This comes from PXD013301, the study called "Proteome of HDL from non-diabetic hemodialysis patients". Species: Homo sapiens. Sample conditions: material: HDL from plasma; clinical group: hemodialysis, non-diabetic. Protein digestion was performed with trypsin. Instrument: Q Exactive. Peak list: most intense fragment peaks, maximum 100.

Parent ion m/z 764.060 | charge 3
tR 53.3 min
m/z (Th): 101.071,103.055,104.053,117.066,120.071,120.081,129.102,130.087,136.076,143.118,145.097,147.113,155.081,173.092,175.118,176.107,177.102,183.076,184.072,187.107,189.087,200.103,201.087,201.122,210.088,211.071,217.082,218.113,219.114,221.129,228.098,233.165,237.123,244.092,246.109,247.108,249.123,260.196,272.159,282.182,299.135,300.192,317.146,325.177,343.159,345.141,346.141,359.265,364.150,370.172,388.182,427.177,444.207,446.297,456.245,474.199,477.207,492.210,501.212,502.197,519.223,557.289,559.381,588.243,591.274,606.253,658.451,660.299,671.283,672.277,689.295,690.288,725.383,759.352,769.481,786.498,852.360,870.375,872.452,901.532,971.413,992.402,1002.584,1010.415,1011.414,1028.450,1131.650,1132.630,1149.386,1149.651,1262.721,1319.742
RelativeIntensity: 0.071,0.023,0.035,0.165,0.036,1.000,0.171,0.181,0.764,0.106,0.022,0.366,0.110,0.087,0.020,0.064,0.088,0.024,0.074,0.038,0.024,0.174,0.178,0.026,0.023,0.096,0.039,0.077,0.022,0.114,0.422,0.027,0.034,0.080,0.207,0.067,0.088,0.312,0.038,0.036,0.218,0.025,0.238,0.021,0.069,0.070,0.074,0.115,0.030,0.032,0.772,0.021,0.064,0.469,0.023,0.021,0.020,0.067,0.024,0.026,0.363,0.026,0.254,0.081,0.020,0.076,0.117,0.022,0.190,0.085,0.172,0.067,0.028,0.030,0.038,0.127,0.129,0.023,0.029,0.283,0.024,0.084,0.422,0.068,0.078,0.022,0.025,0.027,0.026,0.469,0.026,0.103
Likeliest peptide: (cam)-STAAMSTYTGIFTDQVLSVLK - 75%
Fragment matches:
101.07,imm Q
104.05,imm M
117.07,a1
120.08,imm F
129.10,y1-H2O
130.09,y1-NH3
136.08,imm Y
145.10,int TA-CO
147.11,y1
155.08,int TA-H2O
173.09,int TA
187.11,int SV
189.09,int ST
201.12,int LS
217.08,int TD
218.11,a2
221.13,int FT-CO
228.10,b2-H2O
244.09,int DQ
246.11,b2
249.12,int FT
260.20,y2
272.16,int TGI
282.18,int VLS-H2O
299.14,b3-H2O
300.19,int VLS
317.15,b3
343.16,int DQV
345.14,int TDQ
346.14,int FTD-H2O
359.27,y3
364.15,int FTD
370.17,b4-H2O
388.18,b4
444.21,int TDQV
446.30,y4
456.25,int DQVL
492.21,int FTDQ
501.21,b5-H2O
519.22,b5
559.38,y5
588.24,b6-H2O
606.25,b6
658.45,y6
689.30,b7-H2O
769.48,y7-NH3
852.36,b8-H2O
870.38,b8
901.53,y8
971.41,b9
1002.58,y9
1010.42,b10-H2O
1011.41,b10-H2O 13C
1131.65,y10-H2O
1132.63,y10-NH3
1149.65,y10